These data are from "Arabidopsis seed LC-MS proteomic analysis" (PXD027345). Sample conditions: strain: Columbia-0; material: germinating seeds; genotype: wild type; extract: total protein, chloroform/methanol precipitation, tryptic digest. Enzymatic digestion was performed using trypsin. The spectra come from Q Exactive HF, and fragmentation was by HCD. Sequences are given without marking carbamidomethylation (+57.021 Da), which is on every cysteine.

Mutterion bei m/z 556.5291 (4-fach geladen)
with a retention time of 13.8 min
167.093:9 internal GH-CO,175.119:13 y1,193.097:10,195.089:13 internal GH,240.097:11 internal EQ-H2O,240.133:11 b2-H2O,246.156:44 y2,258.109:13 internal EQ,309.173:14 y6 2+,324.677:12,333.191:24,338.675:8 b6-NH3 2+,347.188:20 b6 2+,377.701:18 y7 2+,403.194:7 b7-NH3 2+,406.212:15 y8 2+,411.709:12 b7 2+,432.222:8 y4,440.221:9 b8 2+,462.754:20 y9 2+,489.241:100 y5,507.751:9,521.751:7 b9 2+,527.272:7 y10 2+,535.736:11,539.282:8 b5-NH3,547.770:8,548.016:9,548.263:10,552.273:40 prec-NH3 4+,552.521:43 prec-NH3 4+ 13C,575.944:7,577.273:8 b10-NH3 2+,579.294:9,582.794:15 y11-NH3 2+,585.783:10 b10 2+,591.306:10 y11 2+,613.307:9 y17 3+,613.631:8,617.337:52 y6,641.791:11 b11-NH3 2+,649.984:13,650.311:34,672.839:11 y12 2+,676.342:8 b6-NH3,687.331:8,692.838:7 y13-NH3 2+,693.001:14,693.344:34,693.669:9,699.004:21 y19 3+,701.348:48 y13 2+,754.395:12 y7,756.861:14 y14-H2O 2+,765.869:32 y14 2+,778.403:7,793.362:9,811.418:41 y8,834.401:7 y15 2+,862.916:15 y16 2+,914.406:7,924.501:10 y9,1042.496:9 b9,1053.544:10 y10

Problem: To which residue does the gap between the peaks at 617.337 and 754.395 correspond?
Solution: With a residue mass of 137.059, histidine (H) matches the gap of 137.058.

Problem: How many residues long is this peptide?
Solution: It has 20 residues.

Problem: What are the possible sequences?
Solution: KEQLGHEGYQEIGHKGGEAR - very strong

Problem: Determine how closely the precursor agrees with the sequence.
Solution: The theoretical value, m/z 556.5280, yields a relative error of +2.0 ppm.